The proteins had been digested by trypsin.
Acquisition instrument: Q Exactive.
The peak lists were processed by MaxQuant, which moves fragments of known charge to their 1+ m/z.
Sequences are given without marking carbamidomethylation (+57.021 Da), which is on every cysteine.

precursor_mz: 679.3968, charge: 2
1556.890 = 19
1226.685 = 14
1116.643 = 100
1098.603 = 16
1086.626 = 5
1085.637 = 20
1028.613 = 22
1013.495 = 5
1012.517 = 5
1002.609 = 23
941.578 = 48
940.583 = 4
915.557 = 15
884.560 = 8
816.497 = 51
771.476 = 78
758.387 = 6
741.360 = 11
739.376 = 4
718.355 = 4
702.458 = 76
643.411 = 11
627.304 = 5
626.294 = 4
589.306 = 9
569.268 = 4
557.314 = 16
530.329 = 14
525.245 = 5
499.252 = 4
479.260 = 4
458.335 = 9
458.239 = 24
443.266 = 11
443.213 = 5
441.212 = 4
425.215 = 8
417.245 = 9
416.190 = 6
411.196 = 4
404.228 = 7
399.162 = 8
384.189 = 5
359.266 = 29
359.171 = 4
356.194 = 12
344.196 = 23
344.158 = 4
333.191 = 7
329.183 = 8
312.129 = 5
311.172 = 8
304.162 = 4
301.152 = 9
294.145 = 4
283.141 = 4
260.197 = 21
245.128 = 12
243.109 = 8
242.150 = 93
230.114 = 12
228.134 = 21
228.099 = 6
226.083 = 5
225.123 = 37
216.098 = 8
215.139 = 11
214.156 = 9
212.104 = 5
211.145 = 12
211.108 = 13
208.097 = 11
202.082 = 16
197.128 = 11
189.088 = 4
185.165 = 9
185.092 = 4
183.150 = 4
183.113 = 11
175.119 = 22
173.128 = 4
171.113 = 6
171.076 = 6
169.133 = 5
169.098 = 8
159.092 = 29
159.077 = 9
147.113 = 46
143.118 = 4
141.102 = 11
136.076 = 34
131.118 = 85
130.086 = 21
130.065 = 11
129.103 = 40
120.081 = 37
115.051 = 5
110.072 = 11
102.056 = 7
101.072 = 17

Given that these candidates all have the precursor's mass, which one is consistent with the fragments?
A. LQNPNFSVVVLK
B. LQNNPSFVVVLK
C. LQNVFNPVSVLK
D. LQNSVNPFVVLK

Result: D, LQNSVNPFVVLK. The counts of b and y ions that match are 9 for A, 9 for B, 8 for C and 11 for D.

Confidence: firm, 99%
What each peak is:
* 101.072 = imm. Q
* 120.081 = imm. F
* 129.103 = y1-H2O+
* 130.086 = y1-NH3+
* 147.113 = y1+
* 214.156 = a2+
* 225.123 = b2-NH3+
* 242.150 = b2+
* 260.197 = y2+
* 283.141 = int NSV-H2O
* 301.152 = int NSV
* 311.172 = int VNP
* 344.196 = int PFV
* 356.194 = b3+
* 359.171 = int NPF
* 359.266 = y3+
* 425.215 = b4-H2O+
* 443.266 = int PFVV
* 458.239 = int VNPF
* 458.335 = y4+
* 702.458 = y6+
* 816.497 = y7+
* 1002.609 = y9+
* 1098.603 = b10+
* 1116.643 = y10+
* 1226.685 = y11-H2O+